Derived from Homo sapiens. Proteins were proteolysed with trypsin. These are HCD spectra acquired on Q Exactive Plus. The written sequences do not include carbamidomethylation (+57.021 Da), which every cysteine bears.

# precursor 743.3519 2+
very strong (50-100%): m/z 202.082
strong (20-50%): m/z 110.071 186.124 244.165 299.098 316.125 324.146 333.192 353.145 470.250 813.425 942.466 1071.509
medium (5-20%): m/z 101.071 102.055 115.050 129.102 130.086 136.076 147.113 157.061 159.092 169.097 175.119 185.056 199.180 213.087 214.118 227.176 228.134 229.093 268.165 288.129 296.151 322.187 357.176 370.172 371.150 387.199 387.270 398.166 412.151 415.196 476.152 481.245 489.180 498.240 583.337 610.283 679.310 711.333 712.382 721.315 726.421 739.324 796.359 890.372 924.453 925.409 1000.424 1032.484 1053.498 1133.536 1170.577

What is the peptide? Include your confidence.
1) SNNVEETEIHWK (very strong)

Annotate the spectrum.
imm E	102.055
imm H	110.071
y(1)-H2O	129.102
y(1)-NH3	130.086
y(1)	147.113
imm W	159.092
b(2)-NH3	185.056
int. NV-CO	186.124
b(2)	202.082
int. NV	214.118
int. NN	229.093
a(3)	288.129
int. HW-CO	296.151
b(3)-NH3	299.098
b(3)	316.125
int. HW	324.146
y(2)	333.192
a(4)	387.199
b(4)-NH3	398.166
b(4)	415.196
y(3)	470.250
int. EETE	489.180
y(4)	583.337
y(5)	712.382
y(6)	813.425
y(7)-H2O	924.453
y(7)	942.466
y(8)-H2O	1053.498
y(8)	1071.509
y(9)	1170.577

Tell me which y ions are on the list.
y1, y2, y3, y4, y5, y6, y7, y8 and y9.

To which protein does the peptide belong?
Protein TASOR (TASOR, Q9UK61), residues 905 to 916.

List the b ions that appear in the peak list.
b2, b3 and b4.